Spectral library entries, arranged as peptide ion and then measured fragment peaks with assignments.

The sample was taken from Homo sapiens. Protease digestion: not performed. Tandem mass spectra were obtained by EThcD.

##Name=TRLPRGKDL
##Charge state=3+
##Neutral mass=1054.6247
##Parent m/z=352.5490
136.076;8
143.118;28
171.113;62
178.264;9
182.082;32
241.131;10 <b2-NH3>
253.118;28
273.204;12
275.182;94 <c2>
285.158;12
336.188;11
340.205;13
373.212;9
386.735;14
390.728;21
413.776;75 <c7(2+)>
426.250;7
435.746;13
436.267;16
439.256;15
441.756;26
442.263;13
443.754;8
453.252;32
461.764;28
471.286;82 <c8(2+)>
485.322;15 <c4>
491.790;8
492.281;24
498.316;9
498.812;19
531.293;13
533.265;8
572.330;11 <z5>
620.300;9
641.426;9 <c5>
656.385;10
659.389;30
679.415;8
698.445;25 <c6>
705.393;9
706.412;7
739.416;13
769.459;36
780.452;14
782.463;100 <z7>
784.504;10
798.480;10 <y7>
810.514;13
824.496;12
826.531;19 <c7>
827.547;18
840.496;27
870.492;13
871.493;13
883.518;10
925.537;21
927.531;34
939.582;15 <z8+H>
941.568;16 <c8>
968.554;8
969.567;9
996.515;7
997.612;52
How sure: 99%

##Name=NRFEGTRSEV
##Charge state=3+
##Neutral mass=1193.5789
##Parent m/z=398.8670
143.083;14
146.556;15
178.268;31
203.104;27
230.116;10
251.152;18
285.159;18
288.179;16 <c2>
302.174;16
318.669;12
350.195;14
354.700;21
433.752;32
435.246;42 <c3>
439.736;20 <c7(2+)>
458.275;26
483.250;37 <c8(2+)>
483.760;18
496.291;30
513.316;12
514.327;21
532.807;13
533.324;36
539.264;19 <b9(2+)>
539.828;20
547.777;29 <c9(2+)>
557.296;11
558.300;12
559.811;12
561.834;27
564.296;18 <c4>
602.327;13
621.315;19 <c5>
624.383;54
625.400;17
638.387;15
639.370;28
648.328;14 <y6>
655.400;31
681.353;18
694.359;20
700.456;31
702.341;14
722.353;34 <c6>
752.437;36
761.349;35 <z7>
779.410;29
781.443;39
795.430;27
796.427;46
797.436;68
798.471;100
807.452;14
829.496;14
878.470;13 <c7>
908.438;15 <z8>
924.456;11 <y8>
963.547;28
978.614;38
1037.605;14
1041.648;15
1064.592;19
1065.618;45
1136.580;22
How sure: 99%

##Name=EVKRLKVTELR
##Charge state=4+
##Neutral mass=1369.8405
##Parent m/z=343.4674
178.256;6
183.112;10
201.123;9 <a2>
229.131;15
257.177;12
288.176;7
288.204;8 <y2>
313.210;17
321.677;100
328.689;12
334.463;7
334.682;31
338.965;30 <prec-H2O(4+)>
339.216;26 <prec-NH3(4+)>
361.027;19
369.237;6 <b6-NH3(2+)>
374.240;13 <c3>
386.263;13 <c6(2+)>
391.246;8
420.172;6
430.253;7
432.610;29
432.944;31
434.601;8
435.244;9
435.796;14 <c7(2+)>
471.784;13
477.275;24
485.286;9
486.325;24 <c8(2+)>
492.268;72
493.781;9
502.272;6 <z4>
506.780;13
507.291;18
508.809;12
513.351;8
514.791;22
515.293;28
530.338;7 <c4>
543.336;10
544.325;9
550.844;25 <c9(2+)>
556.312;9
563.860;22 <z9(2+)>
601.346;14 <z5>
603.334;7
607.388;38 <c10(2+)>
608.380;27 <b5-H2O>
608.871;12
610.415;12
642.891;7
643.425;17 <c5>
656.901;8
690.404;11
729.441;23 <z6>
860.509;12
871.496;13
872.485;8
945.597;6
970.547;6
999.625;8
1013.567;18
1127.724;7 <z9+H>
How sure: 99%